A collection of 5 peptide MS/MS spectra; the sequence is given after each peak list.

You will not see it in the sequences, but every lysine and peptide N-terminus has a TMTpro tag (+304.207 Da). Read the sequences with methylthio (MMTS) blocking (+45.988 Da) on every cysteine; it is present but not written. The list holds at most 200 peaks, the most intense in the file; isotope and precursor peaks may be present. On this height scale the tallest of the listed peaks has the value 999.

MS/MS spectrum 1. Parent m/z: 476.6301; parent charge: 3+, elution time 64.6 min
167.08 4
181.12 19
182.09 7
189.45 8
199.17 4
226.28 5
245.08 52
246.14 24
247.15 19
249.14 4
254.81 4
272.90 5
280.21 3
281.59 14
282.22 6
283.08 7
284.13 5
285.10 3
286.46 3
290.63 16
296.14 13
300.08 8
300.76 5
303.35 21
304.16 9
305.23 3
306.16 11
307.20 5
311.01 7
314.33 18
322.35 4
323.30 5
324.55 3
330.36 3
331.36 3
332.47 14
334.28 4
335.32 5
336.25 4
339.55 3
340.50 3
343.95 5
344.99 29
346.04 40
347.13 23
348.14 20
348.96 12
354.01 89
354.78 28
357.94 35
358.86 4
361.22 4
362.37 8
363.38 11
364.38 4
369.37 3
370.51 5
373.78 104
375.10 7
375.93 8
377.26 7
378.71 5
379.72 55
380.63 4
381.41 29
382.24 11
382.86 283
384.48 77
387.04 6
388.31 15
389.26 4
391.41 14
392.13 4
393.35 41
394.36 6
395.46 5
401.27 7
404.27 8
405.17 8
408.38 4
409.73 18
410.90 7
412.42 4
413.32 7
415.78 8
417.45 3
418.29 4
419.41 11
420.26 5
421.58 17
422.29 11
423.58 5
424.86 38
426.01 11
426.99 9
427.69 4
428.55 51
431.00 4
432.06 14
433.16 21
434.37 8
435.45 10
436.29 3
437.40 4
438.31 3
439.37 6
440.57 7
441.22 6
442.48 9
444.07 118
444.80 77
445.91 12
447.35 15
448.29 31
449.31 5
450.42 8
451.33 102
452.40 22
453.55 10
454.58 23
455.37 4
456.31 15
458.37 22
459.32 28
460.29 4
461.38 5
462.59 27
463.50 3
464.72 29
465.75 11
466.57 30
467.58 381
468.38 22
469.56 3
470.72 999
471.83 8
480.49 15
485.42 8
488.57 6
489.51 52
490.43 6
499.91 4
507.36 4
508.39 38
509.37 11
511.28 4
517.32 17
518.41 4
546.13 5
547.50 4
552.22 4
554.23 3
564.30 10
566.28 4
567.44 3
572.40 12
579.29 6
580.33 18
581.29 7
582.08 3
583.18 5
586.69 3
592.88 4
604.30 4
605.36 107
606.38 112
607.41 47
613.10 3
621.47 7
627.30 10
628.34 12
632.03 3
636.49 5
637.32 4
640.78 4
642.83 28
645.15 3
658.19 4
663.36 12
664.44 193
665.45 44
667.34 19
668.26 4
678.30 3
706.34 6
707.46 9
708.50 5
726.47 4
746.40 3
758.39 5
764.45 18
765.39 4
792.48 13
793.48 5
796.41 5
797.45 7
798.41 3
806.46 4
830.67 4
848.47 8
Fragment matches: 451.33 y1 +K, 382.86 y4²⁺ +PSE, 664.44 b3 +VLF, 381.41 b4²⁺ +P, 424.86 b5²⁺ +S, 373.78 y4-H2O²⁺, 470.72 precursor-H2O³⁺, 452.40 y1 13C, 665.45 b3 13C
Best candidate: VLFPSEK [95%]

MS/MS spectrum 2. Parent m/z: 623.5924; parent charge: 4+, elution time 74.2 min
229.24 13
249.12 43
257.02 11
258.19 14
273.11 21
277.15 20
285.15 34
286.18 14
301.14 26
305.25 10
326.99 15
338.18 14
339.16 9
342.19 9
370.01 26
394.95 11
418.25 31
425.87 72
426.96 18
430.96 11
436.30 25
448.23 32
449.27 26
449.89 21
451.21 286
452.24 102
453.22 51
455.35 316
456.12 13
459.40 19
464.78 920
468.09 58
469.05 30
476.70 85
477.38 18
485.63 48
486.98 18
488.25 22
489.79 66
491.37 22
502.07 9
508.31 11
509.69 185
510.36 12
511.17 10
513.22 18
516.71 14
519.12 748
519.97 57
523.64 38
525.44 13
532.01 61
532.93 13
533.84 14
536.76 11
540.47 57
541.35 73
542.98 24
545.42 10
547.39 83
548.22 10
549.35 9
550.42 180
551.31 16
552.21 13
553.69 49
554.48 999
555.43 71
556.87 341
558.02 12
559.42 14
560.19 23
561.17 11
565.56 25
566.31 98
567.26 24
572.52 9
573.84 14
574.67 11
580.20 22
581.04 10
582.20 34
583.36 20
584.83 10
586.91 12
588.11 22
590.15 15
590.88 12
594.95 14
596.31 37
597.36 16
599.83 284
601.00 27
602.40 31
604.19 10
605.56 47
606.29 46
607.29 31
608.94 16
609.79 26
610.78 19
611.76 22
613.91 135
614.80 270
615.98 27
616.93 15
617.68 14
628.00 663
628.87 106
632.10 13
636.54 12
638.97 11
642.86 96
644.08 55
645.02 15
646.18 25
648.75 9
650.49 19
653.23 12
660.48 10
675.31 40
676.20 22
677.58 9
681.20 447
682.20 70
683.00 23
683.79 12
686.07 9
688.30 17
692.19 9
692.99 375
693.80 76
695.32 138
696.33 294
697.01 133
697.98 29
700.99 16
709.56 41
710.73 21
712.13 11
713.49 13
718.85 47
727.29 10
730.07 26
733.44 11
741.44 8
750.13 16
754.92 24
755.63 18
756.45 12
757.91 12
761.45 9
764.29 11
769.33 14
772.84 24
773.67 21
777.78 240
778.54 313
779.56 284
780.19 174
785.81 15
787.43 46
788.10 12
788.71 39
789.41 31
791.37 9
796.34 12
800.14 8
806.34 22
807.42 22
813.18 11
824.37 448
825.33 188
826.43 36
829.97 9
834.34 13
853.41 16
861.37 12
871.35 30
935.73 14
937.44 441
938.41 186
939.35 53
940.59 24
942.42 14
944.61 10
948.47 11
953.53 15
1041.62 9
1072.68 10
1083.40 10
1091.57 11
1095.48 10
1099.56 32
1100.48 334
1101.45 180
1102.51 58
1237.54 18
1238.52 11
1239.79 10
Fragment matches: 451.21 y3 +LYR, 566.31 y4 +D, 695.32 y5 +E, 824.37 y6 +E, 937.44 y7 +I, 1100.48 y8 +Y, 692.99 y10²⁺ +FH, 418.25 b1 +L, 554.48 b4²⁺ +KQE, 628.00 b5²⁺ +F, 696.33 b6²⁺ +H, 777.78 b7²⁺ +Y, 519.12 b7³⁺, 556.87 b8³⁺ +I, 599.83 b9³⁺ +E, 642.86 b10³⁺ +E, 681.20 b11³⁺ +D, 806.34 y6-H2O, 452.24 y3 13C, 567.26 y4 13C, 825.33 y6 13C, 938.41 y7 13C, 1101.45 y8 13C
Best candidate: LKQEFHYIEEDLYR [99%]

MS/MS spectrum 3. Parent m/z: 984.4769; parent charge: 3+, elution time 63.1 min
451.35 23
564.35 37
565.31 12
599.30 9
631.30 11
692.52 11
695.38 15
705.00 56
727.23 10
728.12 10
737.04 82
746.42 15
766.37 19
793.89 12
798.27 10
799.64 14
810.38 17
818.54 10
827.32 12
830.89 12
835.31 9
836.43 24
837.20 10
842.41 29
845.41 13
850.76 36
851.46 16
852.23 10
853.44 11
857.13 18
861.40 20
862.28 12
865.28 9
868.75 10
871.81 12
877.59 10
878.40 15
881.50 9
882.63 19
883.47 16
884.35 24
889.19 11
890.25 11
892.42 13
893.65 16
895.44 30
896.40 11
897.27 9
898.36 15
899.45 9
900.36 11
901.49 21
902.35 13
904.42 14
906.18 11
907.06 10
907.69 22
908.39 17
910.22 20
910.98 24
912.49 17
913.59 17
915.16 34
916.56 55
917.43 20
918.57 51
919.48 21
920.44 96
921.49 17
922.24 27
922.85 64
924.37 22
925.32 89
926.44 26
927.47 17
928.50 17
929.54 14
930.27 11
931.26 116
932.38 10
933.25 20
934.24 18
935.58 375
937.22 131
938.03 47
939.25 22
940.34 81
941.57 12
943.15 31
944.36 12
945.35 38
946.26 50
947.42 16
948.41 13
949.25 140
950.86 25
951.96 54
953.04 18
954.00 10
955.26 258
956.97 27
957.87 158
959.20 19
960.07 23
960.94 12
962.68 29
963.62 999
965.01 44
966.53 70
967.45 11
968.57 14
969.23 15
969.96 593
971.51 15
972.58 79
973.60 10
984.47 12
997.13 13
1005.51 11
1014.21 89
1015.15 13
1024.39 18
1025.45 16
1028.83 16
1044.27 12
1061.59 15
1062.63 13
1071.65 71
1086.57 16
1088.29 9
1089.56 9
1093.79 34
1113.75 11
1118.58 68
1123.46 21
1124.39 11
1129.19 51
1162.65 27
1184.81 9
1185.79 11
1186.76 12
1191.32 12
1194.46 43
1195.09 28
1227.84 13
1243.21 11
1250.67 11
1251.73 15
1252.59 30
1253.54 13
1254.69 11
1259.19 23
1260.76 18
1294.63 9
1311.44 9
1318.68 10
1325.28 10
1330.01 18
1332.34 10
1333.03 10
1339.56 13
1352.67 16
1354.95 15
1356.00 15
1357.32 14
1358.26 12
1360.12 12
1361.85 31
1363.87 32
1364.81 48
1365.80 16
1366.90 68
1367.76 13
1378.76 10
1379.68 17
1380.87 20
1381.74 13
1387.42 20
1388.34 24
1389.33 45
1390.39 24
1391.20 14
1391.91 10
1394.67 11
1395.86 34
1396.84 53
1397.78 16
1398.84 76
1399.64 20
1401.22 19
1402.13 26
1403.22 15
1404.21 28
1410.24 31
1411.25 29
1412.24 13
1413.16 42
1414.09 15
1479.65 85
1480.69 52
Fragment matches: 564.35 y4, 895.44 y7 +ESD, 1123.46 y9 +VE, 1252.59 y10 +E, 1479.65 y13 +GGI, 1014.21 y15²⁺ +KD, 1071.65 y16²⁺ +D, 925.32 b5, 737.04 b7²⁺ +KD, 1259.19 b17²⁺, 1389.33 b19²⁺ +FI, 565.31 y4 13C, 896.40 y7 13C, 926.44 b5 13C, 1124.39 y9 13C, 1253.54 y10 13C, 1480.69 y13 13C
Best candidate: QM[Oxidation]DDDKDGGIEVEESDEFIR [99%]

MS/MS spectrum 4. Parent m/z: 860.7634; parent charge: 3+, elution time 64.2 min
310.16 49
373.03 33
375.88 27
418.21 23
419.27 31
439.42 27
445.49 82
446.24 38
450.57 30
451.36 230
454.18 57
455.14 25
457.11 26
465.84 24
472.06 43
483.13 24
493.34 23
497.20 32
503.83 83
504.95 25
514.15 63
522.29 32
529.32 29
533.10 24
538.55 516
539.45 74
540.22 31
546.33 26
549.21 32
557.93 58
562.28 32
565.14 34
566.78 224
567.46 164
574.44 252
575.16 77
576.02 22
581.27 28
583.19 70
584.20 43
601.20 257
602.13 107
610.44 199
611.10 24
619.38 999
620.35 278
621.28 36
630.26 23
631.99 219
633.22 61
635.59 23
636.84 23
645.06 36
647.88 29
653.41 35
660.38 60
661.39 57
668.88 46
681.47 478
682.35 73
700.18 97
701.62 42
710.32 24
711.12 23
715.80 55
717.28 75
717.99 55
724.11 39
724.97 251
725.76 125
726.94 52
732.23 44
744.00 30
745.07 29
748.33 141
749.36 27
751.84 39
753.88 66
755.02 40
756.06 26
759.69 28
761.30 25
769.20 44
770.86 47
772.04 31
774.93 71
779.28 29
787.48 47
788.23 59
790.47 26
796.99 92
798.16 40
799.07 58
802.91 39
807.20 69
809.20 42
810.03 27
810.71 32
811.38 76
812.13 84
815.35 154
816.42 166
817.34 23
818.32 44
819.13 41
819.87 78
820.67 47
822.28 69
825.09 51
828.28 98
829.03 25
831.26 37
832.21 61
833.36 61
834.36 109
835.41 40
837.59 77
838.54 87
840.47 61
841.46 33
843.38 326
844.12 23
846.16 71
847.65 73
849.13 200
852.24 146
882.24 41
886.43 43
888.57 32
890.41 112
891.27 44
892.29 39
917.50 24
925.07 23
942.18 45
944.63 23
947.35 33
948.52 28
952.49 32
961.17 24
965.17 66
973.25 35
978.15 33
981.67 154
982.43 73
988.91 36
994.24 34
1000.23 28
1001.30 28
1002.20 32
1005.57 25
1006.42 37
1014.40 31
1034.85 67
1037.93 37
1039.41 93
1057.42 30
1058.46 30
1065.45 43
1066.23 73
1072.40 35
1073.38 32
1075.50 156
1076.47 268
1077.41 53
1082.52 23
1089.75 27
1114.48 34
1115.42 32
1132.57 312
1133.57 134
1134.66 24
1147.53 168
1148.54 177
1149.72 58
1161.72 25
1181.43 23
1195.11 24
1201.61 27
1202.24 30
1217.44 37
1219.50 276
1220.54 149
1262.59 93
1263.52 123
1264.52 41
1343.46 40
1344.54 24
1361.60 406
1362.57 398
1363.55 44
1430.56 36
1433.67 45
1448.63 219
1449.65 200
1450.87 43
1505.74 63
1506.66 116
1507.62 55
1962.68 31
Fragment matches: 451.36 y1 +K, 522.29 y2 +A, 619.38 y3 +P, 748.33 y4 +E, 1075.50 y7 +PDD, 1132.57 y8 +G, 566.78 y8²⁺, 1219.50 y9 +S, 610.44 y9²⁺, 1433.67 y11 +DV, 890.41 b5, 1076.47 b7 +DA, 1147.53 b8 +A, 574.44 b8²⁺, 1262.59 b9 +D, 631.99 b9²⁺, 1361.60 b10 +V, 681.47 b10²⁺, 1448.63 b11 +S, 724.97 b11²⁺, 1505.74 b12 +G, 981.67 b16²⁺, 1114.48 y8-H2O, 538.55 y7²⁺ or b7²⁺, 620.35 y3 13C, 749.36 y4 13C, 891.27 b5 13C, 1077.41 b7 13C, 1133.57 y8 13C, 1220.54 y9 13C, 1362.57 b10 13C, 1449.65 b11 13C
Best candidate: AEQWADAADVSGPDDEPAK [99%]

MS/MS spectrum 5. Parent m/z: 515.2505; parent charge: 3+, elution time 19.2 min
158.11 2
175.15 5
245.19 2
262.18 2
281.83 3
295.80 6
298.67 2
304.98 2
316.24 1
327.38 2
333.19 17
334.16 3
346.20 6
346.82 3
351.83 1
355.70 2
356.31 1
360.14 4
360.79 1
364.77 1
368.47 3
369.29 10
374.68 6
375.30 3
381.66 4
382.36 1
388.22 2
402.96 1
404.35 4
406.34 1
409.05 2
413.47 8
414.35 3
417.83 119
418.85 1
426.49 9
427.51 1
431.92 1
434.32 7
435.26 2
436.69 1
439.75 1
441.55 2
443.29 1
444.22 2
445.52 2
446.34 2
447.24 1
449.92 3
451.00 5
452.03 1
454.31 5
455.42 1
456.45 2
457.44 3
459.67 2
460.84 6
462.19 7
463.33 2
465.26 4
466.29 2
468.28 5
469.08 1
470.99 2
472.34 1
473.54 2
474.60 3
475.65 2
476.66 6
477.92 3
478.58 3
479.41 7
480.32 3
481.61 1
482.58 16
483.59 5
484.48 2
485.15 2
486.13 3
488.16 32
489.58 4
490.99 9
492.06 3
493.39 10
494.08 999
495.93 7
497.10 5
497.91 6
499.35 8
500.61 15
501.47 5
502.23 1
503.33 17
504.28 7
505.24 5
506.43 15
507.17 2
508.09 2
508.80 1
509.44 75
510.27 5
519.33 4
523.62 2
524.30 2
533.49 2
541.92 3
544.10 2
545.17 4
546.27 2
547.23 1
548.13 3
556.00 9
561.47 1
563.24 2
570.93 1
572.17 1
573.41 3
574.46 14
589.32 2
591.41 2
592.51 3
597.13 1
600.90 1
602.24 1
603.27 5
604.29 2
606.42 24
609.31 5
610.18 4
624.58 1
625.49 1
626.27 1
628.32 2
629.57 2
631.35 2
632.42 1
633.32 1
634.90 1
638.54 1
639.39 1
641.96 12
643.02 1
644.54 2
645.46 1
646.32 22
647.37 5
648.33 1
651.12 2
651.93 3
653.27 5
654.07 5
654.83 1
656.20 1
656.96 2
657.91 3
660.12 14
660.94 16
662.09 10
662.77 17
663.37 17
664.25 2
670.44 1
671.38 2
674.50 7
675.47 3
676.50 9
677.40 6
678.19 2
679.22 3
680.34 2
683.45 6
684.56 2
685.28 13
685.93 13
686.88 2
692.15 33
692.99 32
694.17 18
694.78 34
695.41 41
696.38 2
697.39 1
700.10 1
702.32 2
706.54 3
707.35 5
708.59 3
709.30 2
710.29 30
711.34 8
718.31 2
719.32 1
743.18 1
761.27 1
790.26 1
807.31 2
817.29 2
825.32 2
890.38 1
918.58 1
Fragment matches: 710.29 y6, 417.83 b4²⁺, 606.42 b7²⁺ +TM[Oxidation]E, 509.44 precursor-H2O³⁺, 711.34 y6 13C
Best candidate: EREDTM[Oxidation]EASR [90%]

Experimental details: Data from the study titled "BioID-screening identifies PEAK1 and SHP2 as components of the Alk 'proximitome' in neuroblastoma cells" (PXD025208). Biological source: Homo sapiens. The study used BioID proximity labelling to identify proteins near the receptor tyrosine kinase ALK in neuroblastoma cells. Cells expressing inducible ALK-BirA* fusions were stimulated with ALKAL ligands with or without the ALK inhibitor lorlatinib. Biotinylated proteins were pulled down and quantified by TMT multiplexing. Conditions of this sample: strain: neuroblastoma cell line expressing inducible ALK-BirA*; material: cells; extract: streptavidin pull-down of biotinylated proteins. The protein sample was treated with trypsin for digestion. How were the spectra acquired? On Orbitrap Fusion Lumos, using CID. Expect fragment mass errors of up to 0.5 m/z.